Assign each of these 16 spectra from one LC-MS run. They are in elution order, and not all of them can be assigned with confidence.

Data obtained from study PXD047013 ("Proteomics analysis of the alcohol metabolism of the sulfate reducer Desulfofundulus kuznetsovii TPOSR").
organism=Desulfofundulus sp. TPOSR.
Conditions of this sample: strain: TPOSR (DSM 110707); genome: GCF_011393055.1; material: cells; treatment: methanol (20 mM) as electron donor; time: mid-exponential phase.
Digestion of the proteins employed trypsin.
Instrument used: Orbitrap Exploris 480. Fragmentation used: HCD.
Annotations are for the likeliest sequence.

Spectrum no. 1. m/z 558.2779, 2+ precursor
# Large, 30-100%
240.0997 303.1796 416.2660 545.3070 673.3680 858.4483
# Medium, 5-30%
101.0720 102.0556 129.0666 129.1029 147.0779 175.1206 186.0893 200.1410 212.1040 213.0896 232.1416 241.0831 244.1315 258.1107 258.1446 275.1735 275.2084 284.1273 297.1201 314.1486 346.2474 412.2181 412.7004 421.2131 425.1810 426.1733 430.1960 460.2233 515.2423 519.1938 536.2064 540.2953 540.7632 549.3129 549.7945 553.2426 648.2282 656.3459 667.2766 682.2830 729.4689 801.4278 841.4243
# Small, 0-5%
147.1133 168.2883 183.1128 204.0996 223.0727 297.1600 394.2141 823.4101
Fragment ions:
- 175.1206: y1 +R
- 232.1416: y2 +G
- 303.1796: y3 +A
- 416.2660: y4 +I
- 545.3070: y5 +E
- 673.3680: y6 +Q
- 801.4278: y7 +Q
- 858.4483: y8 +G
- 258.1107: b2 +EQ
- 656.3459: y6-NH3
- 841.4243: y8-NH3
- 421.2131: y8-NH3 2+
- 240.0997: b2-H2O
- 241.0831: b2-NH3
- 297.1201: b3-H2O
- 425.1810: b4-H2O
- 553.2426: b5-H2O
- 682.2830: b6-H2O
- 102.0556: a1
- 129.0666: internal AG
- 186.0893: internal QG
- 314.1486: internal QGQ
- 101.0720: imm(Q)
Proposed sequence: EQGQQEIAGR
How sure: 0.99
Could also be: none
Chemical formula: C44H74N16O18
Mass error: +4.1 ppm
Termini: one end was not made by the enzyme

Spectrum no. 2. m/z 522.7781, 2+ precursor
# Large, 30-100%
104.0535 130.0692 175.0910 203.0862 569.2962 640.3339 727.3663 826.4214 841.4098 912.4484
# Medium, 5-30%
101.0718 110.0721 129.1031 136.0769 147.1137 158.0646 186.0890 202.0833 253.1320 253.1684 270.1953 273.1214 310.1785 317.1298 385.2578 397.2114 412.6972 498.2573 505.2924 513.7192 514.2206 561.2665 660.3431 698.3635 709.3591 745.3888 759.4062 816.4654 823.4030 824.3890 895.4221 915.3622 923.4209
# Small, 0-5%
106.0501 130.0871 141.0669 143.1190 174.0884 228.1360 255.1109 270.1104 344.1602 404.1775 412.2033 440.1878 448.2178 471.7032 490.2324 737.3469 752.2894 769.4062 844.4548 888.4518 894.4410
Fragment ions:
- 106.0501: y1 +S
- 660.3431: y6
- 759.4062: y7 +V
- 698.3635: b6
- 826.4214: b7 +Q
- 101.0718: imm(Q)
Proposed sequence: ERVQNAQIS
How sure: 0.55
Could also be: another sequence or form - 0.45

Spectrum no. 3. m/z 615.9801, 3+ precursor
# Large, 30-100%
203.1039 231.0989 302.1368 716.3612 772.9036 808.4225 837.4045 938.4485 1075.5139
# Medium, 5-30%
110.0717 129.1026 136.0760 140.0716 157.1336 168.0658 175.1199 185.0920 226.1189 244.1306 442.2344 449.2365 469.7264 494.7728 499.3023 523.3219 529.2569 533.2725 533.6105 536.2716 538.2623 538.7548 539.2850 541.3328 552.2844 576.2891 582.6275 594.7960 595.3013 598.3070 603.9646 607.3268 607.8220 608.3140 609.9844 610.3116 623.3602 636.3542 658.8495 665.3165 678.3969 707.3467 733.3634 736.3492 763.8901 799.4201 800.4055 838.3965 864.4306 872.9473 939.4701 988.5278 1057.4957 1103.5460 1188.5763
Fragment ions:
- 175.1199: y1 +R
- 449.2365: y3 +HH
- 536.2716: y4 +S
- 665.3165: y5 +E
- 736.3492: y6 +A
- 837.4045: y7 +T
- 938.4485: y8 +T
- 469.7264: y8 2+
- 1075.5139: y9 +H
- 538.2623: y9 2+
- 1188.5763: y10 +L
- 594.7960: y10 2+
- 658.8495: y11 2+ +K
- 716.3612: y12 2+ +D
- 772.9036: y13 2+ +L
- 808.4225: y14 2+ +A
- 539.2850: y14 3+
- 872.9473: y15 2+ +E
- 231.0989: b2 +TE
- 302.1368: b3 +A
- 1057.4957: y9-H2O
- 529.2569: y9-H2O 2+
- 707.3467: y12-H2O 2+
- 763.8901: y13-H2O 2+
- 799.4201: y14-H2O 2+
- 864.4306: y15-NH3 2+
- 203.1039: a2
- 609.9844: p-H2O 3+
- 610.3116: p-NH3 3+
- 244.1306: internal DK
- 110.0717: imm(H)
- 595.3013: y10 2+ isotope
Proposed sequence: TEALDKLHTTAESHHR
How sure: 0.99
Could also be: none
Chemical formula: C77H124N26O27
Mass error: +3.0 ppm
Termini: one end was not made by the enzyme

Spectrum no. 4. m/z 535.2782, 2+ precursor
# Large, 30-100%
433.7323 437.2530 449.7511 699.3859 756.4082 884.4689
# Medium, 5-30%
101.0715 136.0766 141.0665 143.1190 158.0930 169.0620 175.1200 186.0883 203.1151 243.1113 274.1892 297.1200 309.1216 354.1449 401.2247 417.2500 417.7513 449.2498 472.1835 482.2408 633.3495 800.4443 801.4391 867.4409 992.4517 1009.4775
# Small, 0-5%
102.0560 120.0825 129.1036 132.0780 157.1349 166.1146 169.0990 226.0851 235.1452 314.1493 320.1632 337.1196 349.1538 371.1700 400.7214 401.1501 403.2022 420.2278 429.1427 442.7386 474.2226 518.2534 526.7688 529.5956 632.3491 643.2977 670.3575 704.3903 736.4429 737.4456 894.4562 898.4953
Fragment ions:
- 175.1200: y1 +R
- 274.1892: y2 +V
- 437.2530: y3 +Y
- 699.3859: y5 +YV
- 756.4082: y6 +G
- 884.4689: y7 +Q
- 442.7386: y7 2+
- 186.0883: b2 +AN
- 314.1493: b3 +Q
- 371.1700: b4 +G
- 420.2278: y3-NH3
- 867.4409: y7-NH3
- 169.0620: b2-NH3
- 297.1200: b3-NH3
- 354.1449: b4-NH3
- 158.0930: a2
- 526.7688: p-NH3 2+
- 243.1113: internal NQ
- 320.1632: internal GYV
- 349.1538: internal QGY
- 101.0715: imm(Q)
- 136.0766: imm(Y)
Proposed sequence: ANQGYVYVR
How sure: 0.99
Could also be: none
Chemical formula: C48H72N14O14
Mass error: +6.2 ppm
Termini: one end was not made by the enzyme

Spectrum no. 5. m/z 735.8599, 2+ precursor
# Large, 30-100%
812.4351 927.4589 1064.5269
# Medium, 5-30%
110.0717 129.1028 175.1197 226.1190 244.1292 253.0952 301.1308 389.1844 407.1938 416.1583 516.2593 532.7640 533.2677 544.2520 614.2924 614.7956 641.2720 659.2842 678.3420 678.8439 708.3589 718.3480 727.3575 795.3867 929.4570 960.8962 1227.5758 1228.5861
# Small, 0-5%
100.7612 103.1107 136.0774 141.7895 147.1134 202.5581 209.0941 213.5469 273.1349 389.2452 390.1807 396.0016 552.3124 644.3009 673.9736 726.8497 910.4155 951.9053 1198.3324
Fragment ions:
- 175.1197: y1 +R
- 389.2452: y3 +LT
- 552.3124: y4 +Y
- 812.4351: y6 +PY
- 927.4589: y7 +D
- 1064.5269: y8 +H
- 532.7640: y8 2+
- 1227.5758: y9 +Y
- 614.2924: y9 2+
- 678.3420: y10 2+ +K
- 244.1292: b2 +DK
- 407.1938: b3 +Y
- 544.2520: b4 +H
- 659.2842: b5 +D
- 910.4155: y7-NH3
- 226.1190: b2-H2O
- 389.1844: b3-H2O
- 641.2720: b5-H2O
- 516.2593: a4
- 726.8497: p-H2O 2+
- 253.0952: internal HD
- 273.1349: internal YH-CO
- 301.1308: internal YH
- 416.1583: internal YHD
- 110.0717: imm(H)
- 136.0774: imm(Y)
- 533.2677: y8 2+ isotope
- 614.7956: y9 2+ isotope
- 678.8439: y10 2+ isotope
- 1228.5861: y9 isotope
Proposed sequence: DKYHDPYYLTR
How sure: 0.99
Could also be: none
Chemical formula: C68H95N17O20
Mass error: +7.7 ppm
Termini: one end was not made by the enzyme

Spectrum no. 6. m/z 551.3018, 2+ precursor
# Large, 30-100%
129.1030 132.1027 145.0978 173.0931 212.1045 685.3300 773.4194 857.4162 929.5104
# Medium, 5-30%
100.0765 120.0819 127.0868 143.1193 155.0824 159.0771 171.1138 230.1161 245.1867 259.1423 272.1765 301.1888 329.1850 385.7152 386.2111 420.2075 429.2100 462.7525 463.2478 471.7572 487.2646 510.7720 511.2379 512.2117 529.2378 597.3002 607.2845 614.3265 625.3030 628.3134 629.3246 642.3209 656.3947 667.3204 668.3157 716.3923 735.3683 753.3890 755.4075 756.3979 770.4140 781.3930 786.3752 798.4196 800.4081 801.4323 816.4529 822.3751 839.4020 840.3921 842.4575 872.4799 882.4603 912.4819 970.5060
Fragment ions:
- 132.1027: y1 +L
- 245.1867: y2 +I
- 716.3923: y7
- 773.4194: y8 +G
- 872.4799: y9 +V
- 929.5104: y10 +G
- 173.0931: b2 +AT
- 230.1161: b3 +G
- 329.1850: b4 +V
- 386.2111: b5 +G
- 629.3246: b7 +KD
- 800.4081: b9 +GN
- 857.4162: b10 +G
- 429.2100: b10 2+
- 970.5060: b11 +I
- 755.4075: y8-H2O
- 756.3979: y8-NH3
- 912.4819: y10-NH3
- 155.0824: b2-H2O
- 212.1045: b3-H2O
- 839.4020: b10-H2O
- 840.3921: b10-NH3
- 420.2075: b10-H2O 2+
- 145.0978: a2
- 301.1888: a4
- 143.1193: internal GI-CO
- 159.0771: internal TG
- 171.1138: internal GI
Proposed sequence: ATGVGKDGNGIL
How sure: 0.99
Could also be: none
Chemical formula: C46H80N14O17
Mass error: +5.9 ppm
Termini: one end was not made by the enzyme

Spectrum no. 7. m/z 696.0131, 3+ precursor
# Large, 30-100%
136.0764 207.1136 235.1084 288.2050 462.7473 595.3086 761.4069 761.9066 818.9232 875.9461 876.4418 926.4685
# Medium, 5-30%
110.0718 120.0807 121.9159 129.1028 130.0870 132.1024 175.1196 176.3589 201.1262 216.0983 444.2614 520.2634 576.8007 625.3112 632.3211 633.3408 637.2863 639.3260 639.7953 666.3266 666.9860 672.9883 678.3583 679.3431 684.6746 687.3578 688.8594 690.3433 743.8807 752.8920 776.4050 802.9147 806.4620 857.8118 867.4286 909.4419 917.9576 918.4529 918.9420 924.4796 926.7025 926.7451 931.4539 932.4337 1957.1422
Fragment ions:
- 175.1196: y1 +R
- 288.2050: y2 +L
- 924.4796: y7
- 462.7473: y7 2+
- 520.2634: y8 2+ +D
- 576.8007: y9 2+ +L
- 633.3408: y10 2+ +I
- 761.4069: y12 2+ +QQ
- 818.9232: y13 2+ +D
- 875.9461: y14 2+ +N
- 926.4685: y15 2+ +T
- 235.1084: b2 +AY
- 776.4050: y6-NH3
- 688.8594: y11-NH3 2+
- 752.8920: y12-NH3 2+
- 867.4286: y14-NH3 2+
- 917.9576: y15-NH3 2+
- 207.1136: a2
- 690.3433: p-NH3 3+
- 216.0983: internal TN
- 110.0718: imm(H)
- 136.0764: imm(Y)
- 761.9066: y12 2+ isotope
- 876.4418: y14 2+ isotope
- 918.4529: y15-NH3 2+ isotope
Proposed sequence: AYTNDQQILDMPHRDLR
How sure: 0.99
Could also be: none
Chemical formula: C88H140N28O29S
Mass error: +5.4 ppm
Termini: one end was not made by the enzyme

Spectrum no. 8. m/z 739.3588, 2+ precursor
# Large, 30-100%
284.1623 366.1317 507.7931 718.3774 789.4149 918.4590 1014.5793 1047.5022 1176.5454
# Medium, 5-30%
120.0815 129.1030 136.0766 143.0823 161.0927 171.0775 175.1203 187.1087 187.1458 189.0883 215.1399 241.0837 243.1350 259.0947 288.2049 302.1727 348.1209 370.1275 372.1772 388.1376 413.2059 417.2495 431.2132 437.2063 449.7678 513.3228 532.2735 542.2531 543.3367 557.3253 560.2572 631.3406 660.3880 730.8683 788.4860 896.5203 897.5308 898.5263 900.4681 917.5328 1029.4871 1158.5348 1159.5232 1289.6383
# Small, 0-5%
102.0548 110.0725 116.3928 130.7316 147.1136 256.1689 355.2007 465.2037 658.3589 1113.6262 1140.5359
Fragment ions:
- 175.1203: y1 +R
- 288.2049: y2 +I
- 417.2495: y3 +E
- 532.2735: y4 +D
- 631.3406: y5 +V
- 718.3774: y6 +S
- 789.4149: y7 +A
- 918.4590: y8 +E
- 1047.5022: y9 +E
- 1176.5454: y10 +E
- 1289.6383: y11 +I
- 189.0883: b2 +ST
- 302.1727: b3 +I
- 431.2132: b4 +E
- 560.2572: b5 +E
- 1029.4871: y9-H2O
- 1158.5348: y10-H2O
- 1159.5232: y10-NH3
- 171.0775: b2-H2O
- 284.1623: b3-H2O
- 413.2059: b4-H2O
- 542.2531: b5-H2O
- 161.0927: a2
- 187.1087: internal SV
- 187.1458: internal TI-CO
- 215.1399: internal TI
- 241.0837: internal EE-H2O
- 243.1350: internal IE
- 259.0947: internal EE
- 370.1275: internal EEE-H2O
- 372.1772: internal IEE
- 388.1376: internal EEE
- 102.0548: imm(E)
Proposed sequence: STIEEEASVDEIR
How sure: 0.99
Could also be: none
Chemical formula: C60H100N16O27
Mass error: +5.9 ppm
Termini: one end was not made by the enzyme

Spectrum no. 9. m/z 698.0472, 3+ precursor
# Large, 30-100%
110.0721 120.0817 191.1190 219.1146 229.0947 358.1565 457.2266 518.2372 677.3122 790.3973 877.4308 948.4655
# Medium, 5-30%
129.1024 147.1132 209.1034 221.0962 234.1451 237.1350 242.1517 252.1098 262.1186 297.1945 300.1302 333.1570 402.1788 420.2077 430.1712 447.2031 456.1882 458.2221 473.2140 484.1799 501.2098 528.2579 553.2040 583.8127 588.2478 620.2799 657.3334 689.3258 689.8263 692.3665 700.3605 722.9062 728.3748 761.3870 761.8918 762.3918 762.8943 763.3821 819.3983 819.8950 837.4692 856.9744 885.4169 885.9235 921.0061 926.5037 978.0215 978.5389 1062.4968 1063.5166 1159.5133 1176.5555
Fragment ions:
- 147.1132: y1 +K
- 234.1451: y2 +S
- 420.2077: y4 +GE
- 856.9744: y16 2+
- 921.0061: y17 2+ +Q
- 978.0215: y18 2+ +N
- 252.1098: b2 +HN
- 722.9062: b13 2+
- 129.1024: y1-H2O
- 692.3665: p-NH3 3+
- 110.0721: imm(H)
Proposed sequence: HNQALVGRVEQVLVEGESK
How sure: 0.55
Could also be: another sequence or form - 0.45

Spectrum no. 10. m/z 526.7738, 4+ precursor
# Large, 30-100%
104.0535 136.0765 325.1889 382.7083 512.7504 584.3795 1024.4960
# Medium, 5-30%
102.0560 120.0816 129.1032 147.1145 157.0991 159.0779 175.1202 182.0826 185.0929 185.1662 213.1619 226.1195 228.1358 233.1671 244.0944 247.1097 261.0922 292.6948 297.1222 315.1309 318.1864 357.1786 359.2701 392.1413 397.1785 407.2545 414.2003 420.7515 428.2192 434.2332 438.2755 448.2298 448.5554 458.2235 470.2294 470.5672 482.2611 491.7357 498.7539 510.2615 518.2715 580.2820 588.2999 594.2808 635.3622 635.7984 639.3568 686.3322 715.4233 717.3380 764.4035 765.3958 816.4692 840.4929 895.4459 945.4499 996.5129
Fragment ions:
- 147.1145: y1 +K
- 359.2701: y3 +VL
- 584.3795: y5 +PQ
- 292.6948: y5 2+
- 715.4233: y6 +M
- 816.4692: y7 +T
- 407.2545: b3 +RLH
- 635.3622: b5 +LD
- 318.1864: b5 2+
- 764.4035: b6 +E
- 382.7083: b6 2+
- 895.4459: b7 +M
- 448.2298: b7 2+
- 1024.4960: b8 +E
- 512.7504: b8 2+
- 594.2808: b9 2+ +Y
- 129.1032: y1-H2O
- 635.7984: b10-H2O 2+
- 686.3322: b11-H2O 2+
- 185.1662: internal VL-CO
- 213.1619: internal VL
- 226.1195: internal PQ
- 228.1358: internal QV
- 261.0922: internal EM
- 325.1889: internal PQV
- 438.2755: internal PQVL
- 102.0560: imm(E)
- 104.0535: imm(M)
- 136.0765: imm(Y)
Proposed sequence: RLHLDEMEYTTMPQVLK
How sure: 0.99
Could also be: none
Chemical formula: C92H150N24O28S2
Mass error: +8.0 ppm
Termini: one end was not made by the enzyme

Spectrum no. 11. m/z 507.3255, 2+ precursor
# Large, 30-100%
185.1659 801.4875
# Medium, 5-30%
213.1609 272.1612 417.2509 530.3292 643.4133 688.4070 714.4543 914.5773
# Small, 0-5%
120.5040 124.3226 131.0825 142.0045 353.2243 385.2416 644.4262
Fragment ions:
- 417.2509: y3 +ERL
- 530.3292: y4 +I
- 643.4133: y5 +L
- 714.4543: y6 +A
- 801.4875: y7 +S
- 914.5773: y8 +L
- 213.1609: b2 +VL
- 353.2243: b4-H2O
- 185.1659: a2
- 272.1612: internal LSA
Proposed sequence: VLSALIERL
How sure: 0.99
Could also be: none
Chemical formula: C46H84N12O13
Mass error: +8.2 ppm
Termini: one end was not made by the enzyme

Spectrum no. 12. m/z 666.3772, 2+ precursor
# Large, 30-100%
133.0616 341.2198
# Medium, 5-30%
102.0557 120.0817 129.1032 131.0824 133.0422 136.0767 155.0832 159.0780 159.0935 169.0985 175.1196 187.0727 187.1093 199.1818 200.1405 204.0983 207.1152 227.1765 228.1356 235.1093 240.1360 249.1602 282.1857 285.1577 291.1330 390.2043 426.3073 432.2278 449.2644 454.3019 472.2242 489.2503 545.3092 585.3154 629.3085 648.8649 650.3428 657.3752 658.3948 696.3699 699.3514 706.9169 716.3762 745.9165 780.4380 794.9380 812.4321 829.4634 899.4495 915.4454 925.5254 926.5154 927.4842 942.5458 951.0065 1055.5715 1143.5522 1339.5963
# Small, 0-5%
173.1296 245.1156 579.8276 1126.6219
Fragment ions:
- 133.0616: y1 +N
- 204.0983: y2 +A
- 291.1330: y3 +S
- 390.2043: y4 +V
- 227.1765: b2 +LI
- 341.2198: b3 +N
- 454.3019: b4 +I
- 658.3948: b6 +GF
- 829.4634: b8 +GN
- 942.5458: b9 +I
- 187.0727: y2-NH3
- 812.4321: b8-NH3
- 925.5254: b9-NH3
- 199.1818: a2
- 426.3073: a4
- 657.3752: p-H2O 2+
- 131.0824: internal SA-CO
- 159.0780: internal SA
- 169.0985: internal VS-H2O
- 187.1093: internal VS
- 200.1405: internal IN-CO
- 228.1356: internal IN
- 285.1577: internal NIG
- 432.2278: internal NIGF
- 120.0817: imm(F)
Proposed sequence: LINIGFGNIVSAN
How sure: 0.99
Could also be: none
Chemical formula: C60H98N16O18
Mass error: +11.5 ppm
Termini: one end was not made by the enzyme

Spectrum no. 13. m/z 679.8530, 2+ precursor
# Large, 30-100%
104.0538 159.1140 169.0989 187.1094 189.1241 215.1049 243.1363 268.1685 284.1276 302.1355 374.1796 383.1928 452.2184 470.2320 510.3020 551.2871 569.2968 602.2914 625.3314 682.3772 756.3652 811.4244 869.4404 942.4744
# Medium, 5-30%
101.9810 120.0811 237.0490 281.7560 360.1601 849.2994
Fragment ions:
- 189.1241: y2 +VA
- 187.1094: b2 +SV
- 302.1355: b3 +D
- 470.2320: b5 +PA
- 569.2968: b6 +V
- 682.3772: b7 +L
- 811.4244: b8 +E
- 942.4744: b9 +M
- 169.0989: b2-H2O
- 284.1276: b3-H2O
- 452.2184: b5-H2O
- 551.2871: b6-H2O
- 159.1140: a2
- 215.1049: internal VD
- 243.1363: internal LE
- 268.1685: internal PAV
- 360.1601: internal MID
- 374.1796: internal LEM
- 383.1928: internal VDPA
- 104.0538: imm(M)
Proposed sequence: SVDPAVLEMIDVA
How sure: 0.95
Could also be: SVDPAVLEMLDVA - 0.05
Leucine and isoleucine cannot be told apart here.
Chemical formula: C59H99N13O21S
Mass error: +8.5 ppm

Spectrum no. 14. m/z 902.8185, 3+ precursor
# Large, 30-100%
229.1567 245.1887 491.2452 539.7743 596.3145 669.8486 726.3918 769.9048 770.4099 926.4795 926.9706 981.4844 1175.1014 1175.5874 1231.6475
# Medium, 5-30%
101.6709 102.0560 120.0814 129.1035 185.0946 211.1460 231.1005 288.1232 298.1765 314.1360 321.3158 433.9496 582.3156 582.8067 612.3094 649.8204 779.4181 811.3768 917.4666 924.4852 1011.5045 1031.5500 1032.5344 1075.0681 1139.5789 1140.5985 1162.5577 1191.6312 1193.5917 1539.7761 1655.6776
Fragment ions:
- 245.1887: y2 +LL
- 779.4181: b7
- 981.4844: b9 +SD
- 491.2452: b9 2+
- 539.7743: b10 2+ +P
- 1191.6312: b11 +I
- 596.3145: b11 2+
- 669.8486: b12 2+ +F
- 726.3918: b13 2+ +L
- 769.9048: b14 2+ +S
- 926.4795: b17 2+ +PES
- 1031.5500: b19 2+ +PI
- 1075.0681: b20 2+ +S
- 1139.5789: b21 2+ +E
- 1175.1014: b22 2+ +A
- 1231.6475: b23 2+ +L
- 917.4666: b17-H2O 2+
- 185.0946: internal SP
- 211.1460: internal PI
- 288.1232: internal SEA
- 298.1765: internal LSP
- 314.1360: internal SPE
- 102.0560: imm(E)
- 120.0814: imm(F)
- 770.4099: b14 2+ isotope
Proposed sequence: RSEHGVISDPIFLSPESPISEALLL
How sure: 0.99
Could also be: none
Chemical formula: C122H196N30O39
Mass error: +2.2 ppm
Termini: one end was not made by the enzyme

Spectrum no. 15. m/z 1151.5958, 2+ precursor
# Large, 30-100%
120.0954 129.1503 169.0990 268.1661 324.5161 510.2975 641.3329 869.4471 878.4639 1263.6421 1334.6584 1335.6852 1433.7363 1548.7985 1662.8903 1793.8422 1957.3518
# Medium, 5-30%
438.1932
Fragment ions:
- 878.4639: y8
- 1263.6421: y11 +QEQ
- 1334.6584: y12 +A
- 1433.7363: y13 +V
- 169.0990: b2 +PA
- 268.1661: b3 +V
- 510.2975: b5 +LE
- 641.3329: b6 +M
- 869.4471: b8 +ID
Proposed sequence: PAVLEMIDVAQEQGVITAFDR
How sure: 0.90
Could also be: none
Chemical formula: C101H164N26O33S
Mass error: +4.2 ppm
Termini: one end was not made by the enzyme

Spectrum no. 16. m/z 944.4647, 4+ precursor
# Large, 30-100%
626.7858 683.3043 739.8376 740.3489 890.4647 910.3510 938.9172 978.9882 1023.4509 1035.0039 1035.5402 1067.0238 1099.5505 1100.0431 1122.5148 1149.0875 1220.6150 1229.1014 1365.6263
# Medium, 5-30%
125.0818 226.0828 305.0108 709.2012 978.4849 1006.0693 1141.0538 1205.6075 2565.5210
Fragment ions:
- 890.4647: y7
- 1220.6150: y10 +TND
- 978.4849: y17 2+
- 1035.0039: y18 2+ +I
- 1099.5505: y19 2+ +E
- 1149.0875: y20 2+ +V
- 1205.6075: y21 2+ +I
- 910.3510: b8
- 1023.4509: b9 +L
- 1122.5148: b10 +V
- 1365.6263: b12 +EN
- 683.3043: b12 2+
- 739.8376: b13 2+ +I
- 978.9882: y17 2+ isotope
- 1100.0431: y19 2+ isotope
Proposed sequence: ESRYGSDDLVENIVEISNHLGQVTNDLQEEIMK
How sure: 0.90
Could also be: none
Chemical formula: C159H256N44O60S
Mass error: +6.4 ppm
Termini: one end was not made by the enzyme